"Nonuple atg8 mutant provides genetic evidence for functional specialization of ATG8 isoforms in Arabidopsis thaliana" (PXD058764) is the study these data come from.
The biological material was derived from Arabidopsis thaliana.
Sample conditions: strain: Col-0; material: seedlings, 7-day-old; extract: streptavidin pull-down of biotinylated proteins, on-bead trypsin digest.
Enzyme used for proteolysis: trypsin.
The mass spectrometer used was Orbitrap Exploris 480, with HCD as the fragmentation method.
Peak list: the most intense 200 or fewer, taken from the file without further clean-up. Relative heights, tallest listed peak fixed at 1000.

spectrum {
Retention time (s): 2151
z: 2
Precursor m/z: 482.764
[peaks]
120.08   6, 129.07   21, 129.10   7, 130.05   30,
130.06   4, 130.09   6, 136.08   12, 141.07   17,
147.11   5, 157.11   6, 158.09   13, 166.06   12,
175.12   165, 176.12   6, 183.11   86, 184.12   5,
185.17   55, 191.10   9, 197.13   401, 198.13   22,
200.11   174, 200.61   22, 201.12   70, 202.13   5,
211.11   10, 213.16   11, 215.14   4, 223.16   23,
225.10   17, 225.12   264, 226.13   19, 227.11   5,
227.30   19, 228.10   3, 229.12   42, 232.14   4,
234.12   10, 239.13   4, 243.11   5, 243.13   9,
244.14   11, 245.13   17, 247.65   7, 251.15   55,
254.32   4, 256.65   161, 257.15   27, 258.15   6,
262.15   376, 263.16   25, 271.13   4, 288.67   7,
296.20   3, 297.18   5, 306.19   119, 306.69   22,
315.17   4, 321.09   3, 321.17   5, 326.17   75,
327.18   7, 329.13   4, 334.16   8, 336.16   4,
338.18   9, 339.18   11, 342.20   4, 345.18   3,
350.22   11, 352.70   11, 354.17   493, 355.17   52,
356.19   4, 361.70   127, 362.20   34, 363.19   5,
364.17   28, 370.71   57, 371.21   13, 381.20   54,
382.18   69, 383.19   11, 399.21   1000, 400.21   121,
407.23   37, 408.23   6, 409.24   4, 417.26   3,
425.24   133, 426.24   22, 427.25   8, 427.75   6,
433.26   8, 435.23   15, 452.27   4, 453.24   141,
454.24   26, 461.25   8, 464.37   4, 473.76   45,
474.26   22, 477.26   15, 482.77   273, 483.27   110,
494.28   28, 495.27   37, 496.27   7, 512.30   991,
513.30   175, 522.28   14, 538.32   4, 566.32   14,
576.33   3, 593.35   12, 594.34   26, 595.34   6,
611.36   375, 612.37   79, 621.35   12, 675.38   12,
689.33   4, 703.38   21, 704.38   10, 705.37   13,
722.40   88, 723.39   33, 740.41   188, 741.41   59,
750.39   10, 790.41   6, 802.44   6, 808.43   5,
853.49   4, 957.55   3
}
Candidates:
1. [Glu->pyro-Glu]-ELEVIHSR, 75%
Precursor neutral mass: 963.513 Da
Fragment matches: 175.12 (y1); 262.15 (y2); 399.21 (y3); 512.30 (y4); 256.65 (y4^2); 611.36 (y5); 306.19 (y5^2); 740.41 (y6); 370.71 (y6^2); 853.49 (y7); 225.12 (b2); 354.17 (b3); 453.24 (b4); 566.32 (b5); 703.38 (b6); 790.41 (b7); 157.11 (y1-18); 158.09 (y1-17); 244.14 (y2-18); 245.13 (y2-17); 381.20 (y3-18); 382.18 (y3-17); 494.28 (y4-18); 495.27 (y4-17); 247.65 (y4-18^2); 593.35 (y5-18); 594.34 (y5-17); 297.18 (y5-18^2); 722.40 (y6-18); 361.70 (y6-18^2); 336.16 (b3-18); 435.23 (b4-18); 197.13 (a2); 326.17 (a3); 425.24 (a4); 538.32 (a5); 675.38 (a6); 473.76 (precursor-18^2); 482.77 (precursor^2); 185.17 (VI-28 internal); 201.12 (EV-28 internal); 211.11 (EV-18 internal); 213.16 (VI internal); 215.14 (LE-28 internal); 223.16 (IH-28 internal); 225.10 (HS internal); 229.12 (EV internal); 243.13 (LE internal); 251.15 (IH internal); 338.18 (IHS internal); 342.20 (LEV internal); 350.22 (VIH internal); 176.12 (y1+i); 198.13 (a2+i); 202.13 (EV-28 internal+i); 226.13 (b2+i); 257.15 (y4^2+i); 263.16 (y2+i); 306.69 (y5^2+i); 327.18 (a3+i); 355.17 (b3+i); 362.20 (y6-18^2+i); 371.21 (y6^2+i); 383.19 (y3-17+i); 400.21 (y3+i); 426.24 (a4+i); 427.25 (a4+2i); 454.24 (b4+i); 474.26 (precursor-18^2+i); 483.27 (precursor^2+i); 496.27 (y4-17+i); 513.30 (y4+i); 595.34 (y5-17+i); 612.37 (y5+i); 704.38 (b6+i); 723.39 (y6-18+i); 741.41 (y6+i)